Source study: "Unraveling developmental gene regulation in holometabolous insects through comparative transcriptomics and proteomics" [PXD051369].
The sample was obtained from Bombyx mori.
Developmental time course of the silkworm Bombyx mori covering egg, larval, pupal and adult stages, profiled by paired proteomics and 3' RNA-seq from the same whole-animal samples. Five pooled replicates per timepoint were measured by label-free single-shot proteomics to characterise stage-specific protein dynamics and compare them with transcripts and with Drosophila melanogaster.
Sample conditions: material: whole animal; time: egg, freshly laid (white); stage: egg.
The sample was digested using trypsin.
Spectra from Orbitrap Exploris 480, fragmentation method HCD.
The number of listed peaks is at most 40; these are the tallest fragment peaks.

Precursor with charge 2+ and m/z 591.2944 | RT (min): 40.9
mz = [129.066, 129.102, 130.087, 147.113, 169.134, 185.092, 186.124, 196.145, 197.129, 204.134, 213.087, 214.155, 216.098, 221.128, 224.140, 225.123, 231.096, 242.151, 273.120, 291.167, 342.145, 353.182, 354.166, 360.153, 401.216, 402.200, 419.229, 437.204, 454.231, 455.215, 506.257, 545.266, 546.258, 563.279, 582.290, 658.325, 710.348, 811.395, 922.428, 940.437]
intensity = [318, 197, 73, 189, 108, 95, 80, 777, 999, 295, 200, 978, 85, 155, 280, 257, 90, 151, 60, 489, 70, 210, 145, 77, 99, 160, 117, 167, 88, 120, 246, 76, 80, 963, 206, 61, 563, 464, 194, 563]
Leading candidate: QIETFGSQSGK
How sure: almost certain, 99%
PTMs: none
Molecular formula: C50H80N14O19
Calculated monoisotopic mass: 1180.5724 Da
Mass error: +1.5 ppm
Cleavages seen: 9 of 10
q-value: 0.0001
Stretches of unproven order: Q1-I2
Assignments: 214.155 is a2, 563.279 is y6, 710.348 is y7, 940.437 is y9, 291.167 is y3, 811.395 is y8, 204.134 is y2, 224.140 is b2-H2O, 225.123 is b2-NH3, 506.257 is y5, 353.182 is b3-H2O, 582.290 is p-H2O 2+, 213.087 is int(ET-H2O), 129.102 is y1-H2O, 922.428 is y9-H2O, 147.113 is y1, 402.200 is y4-NH3, 242.151 is b2, 354.166 is b3-NH3, 455.215 is b4-NH3, 419.229 is y4, 401.216 is y4-H2O, 231.096 is int(ET), 454.231 is b4-H2O, 216.098 is int(SQ), 186.124 is y2-H2O, 546.258 is y6-NH3, 360.153 is int(GSQS), 545.266 is y6-H2O, 130.087 is y1-NH3, 658.325 is b6-H2O, 273.120 is int(GSQ)